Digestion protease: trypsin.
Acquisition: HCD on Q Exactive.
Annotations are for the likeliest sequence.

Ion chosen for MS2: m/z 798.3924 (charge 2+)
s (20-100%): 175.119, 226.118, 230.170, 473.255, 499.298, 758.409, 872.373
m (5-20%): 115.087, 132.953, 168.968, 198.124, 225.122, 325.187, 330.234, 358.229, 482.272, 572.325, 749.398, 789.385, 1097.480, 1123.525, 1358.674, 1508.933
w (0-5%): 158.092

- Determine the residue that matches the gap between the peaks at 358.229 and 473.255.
  The two peaks differ by 115.026; this matches aspartate (D), residue mass 115.027.

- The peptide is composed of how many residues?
  Length: 11 residues.

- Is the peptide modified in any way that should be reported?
  Yes, the peptide bears a TMT 6/10/11-plex tag on the N-terminus and phosphorylation on Y4.

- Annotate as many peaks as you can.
  175.119	y1 +R
499.298	y4 +PQV
1123.525	y9
358.229	b1 +[TMT6plex]-Q
473.255	b2 +D
572.325	b3 +V
872.373	b5 +Y[Phospho]G
1097.480	b7 +PQ
158.092	y1-NH3
482.272	y4-NH3
330.234	a1
749.398	precursor-H3PO4++
789.385	precursor-H2O++
198.124	int. PQ-CO
226.118	int. PQ
325.187	int. PQV
230.170	cleaved tag

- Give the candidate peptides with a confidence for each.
  [TMT6plex]-QDVY[Phospho]GPQPQVR - near certain, 99%